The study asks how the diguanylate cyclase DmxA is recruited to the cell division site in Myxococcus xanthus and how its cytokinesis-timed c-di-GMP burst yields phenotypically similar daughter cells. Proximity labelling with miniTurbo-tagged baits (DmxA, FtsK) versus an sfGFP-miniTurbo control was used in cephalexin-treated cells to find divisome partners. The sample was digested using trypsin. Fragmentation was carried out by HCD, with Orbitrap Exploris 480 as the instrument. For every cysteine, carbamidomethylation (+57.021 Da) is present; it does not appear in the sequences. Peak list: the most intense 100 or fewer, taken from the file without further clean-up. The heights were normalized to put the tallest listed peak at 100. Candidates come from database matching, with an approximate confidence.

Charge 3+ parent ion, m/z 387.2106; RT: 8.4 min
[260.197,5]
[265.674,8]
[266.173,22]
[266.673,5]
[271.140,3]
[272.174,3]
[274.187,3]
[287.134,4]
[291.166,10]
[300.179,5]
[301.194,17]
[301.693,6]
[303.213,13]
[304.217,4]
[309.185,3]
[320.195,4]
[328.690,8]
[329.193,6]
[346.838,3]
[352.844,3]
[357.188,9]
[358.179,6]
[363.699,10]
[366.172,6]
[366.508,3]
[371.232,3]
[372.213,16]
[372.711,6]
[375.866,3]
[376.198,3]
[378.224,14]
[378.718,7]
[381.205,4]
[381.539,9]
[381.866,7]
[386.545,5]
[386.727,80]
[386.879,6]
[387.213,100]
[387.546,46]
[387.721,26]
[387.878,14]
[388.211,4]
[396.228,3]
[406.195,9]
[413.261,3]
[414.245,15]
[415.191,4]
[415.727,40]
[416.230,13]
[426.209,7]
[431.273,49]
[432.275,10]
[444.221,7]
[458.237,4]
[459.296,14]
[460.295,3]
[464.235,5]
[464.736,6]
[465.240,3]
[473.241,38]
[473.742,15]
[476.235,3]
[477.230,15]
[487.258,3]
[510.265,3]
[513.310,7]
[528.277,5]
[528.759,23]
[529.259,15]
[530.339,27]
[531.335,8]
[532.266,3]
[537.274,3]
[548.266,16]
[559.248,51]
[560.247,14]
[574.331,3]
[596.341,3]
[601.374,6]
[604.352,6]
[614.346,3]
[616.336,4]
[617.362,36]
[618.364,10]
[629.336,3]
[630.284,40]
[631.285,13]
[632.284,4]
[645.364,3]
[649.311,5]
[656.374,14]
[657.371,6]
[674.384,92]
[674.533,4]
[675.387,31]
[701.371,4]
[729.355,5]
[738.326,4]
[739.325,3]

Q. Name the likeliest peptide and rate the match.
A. RAESDAVQKR, 0.99

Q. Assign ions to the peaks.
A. 265.67 y4^2; 301.19 y5^2; 301.69 y5^2 isotope; 303.21 y2; 304.22 y2 isotope; 357.19 b3; 381.21 p-H2O^3; 381.54 p-NH3^3; 387.21 p^3; 387.55 p^3 isotope; 387.88 p^3 2nd isotope; 388.21 p^3 3rd isotope; 413.26 y3-H2O; 414.25 y3-NH3; 426.21 b4-H2O; 431.27 y3; 432.28 y3 isotope; 444.22 b4; 458.24 y8-NH3^2; 513.31 y4-NH3; 530.34 y4; 559.25 b5; 560.25 b5 isotope; 601.37 y5; 630.28 b6; 631.29 b6 isotope; 632.28 b6 2nd isotope; 729.36 b7
Probable co-eluting peptide: GKVEVTAADGSK, charge 3, m/z 387.88; its peaks: 291.17 y3; 406.20 y4; 477.23 y5; 548.27 y6